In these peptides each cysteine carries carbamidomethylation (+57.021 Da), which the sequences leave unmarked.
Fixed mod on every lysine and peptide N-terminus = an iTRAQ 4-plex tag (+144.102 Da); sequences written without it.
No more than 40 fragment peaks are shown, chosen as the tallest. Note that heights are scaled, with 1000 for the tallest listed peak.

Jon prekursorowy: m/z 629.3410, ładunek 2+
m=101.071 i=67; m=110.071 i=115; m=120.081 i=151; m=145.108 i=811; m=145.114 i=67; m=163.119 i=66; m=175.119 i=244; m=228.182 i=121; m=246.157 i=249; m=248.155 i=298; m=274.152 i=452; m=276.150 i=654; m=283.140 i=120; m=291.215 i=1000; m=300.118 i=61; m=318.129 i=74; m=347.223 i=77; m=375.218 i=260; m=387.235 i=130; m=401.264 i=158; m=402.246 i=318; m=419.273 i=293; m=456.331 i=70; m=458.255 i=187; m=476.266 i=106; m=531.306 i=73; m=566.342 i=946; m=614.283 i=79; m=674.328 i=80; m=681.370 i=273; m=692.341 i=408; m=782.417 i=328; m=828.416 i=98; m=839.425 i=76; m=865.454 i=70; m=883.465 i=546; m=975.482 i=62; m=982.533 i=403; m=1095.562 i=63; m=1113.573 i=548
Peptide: MVTTDFQK (prob. 99%)
Mods: only the fixed ones | Calculated mass: 1256.6678 Da | Precursor error: -0.3 ppm | Share of listed intensity explained: 74% | Backbone bonds with an ion: 7 of 7 | From protein: Proteasome subunit beta type-3 (Psmb3, Q9R1P1) | Stretches of unproven order: none
Marked peaks:
ion	m/z
y1	291.215
y2	419.273
y3	566.342
y4	681.370
y5	782.417
y6	883.465
y7	982.533
b1	276.150
b2	375.218
b3	476.266
b5	692.341
y2-H2O	401.264
y2-NH3	402.246
y6-H2O	865.454
b3-H2O	458.255
b5-H2O	674.328
a1	248.155
a2	347.223
int(TTD-H2O)	300.118
int(TTD)	318.129
imm(Q)	101.071
imm(F)	120.081
tag ion	145.108

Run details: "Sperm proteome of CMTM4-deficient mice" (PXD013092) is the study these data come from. The sample under study is from Mus musculus. Recorded for this sample: material: sperm; itraq mix: Cmtm4 knockout and wild type. The peptides come from proteins digested with trypsin. Acquired on Q Exactive.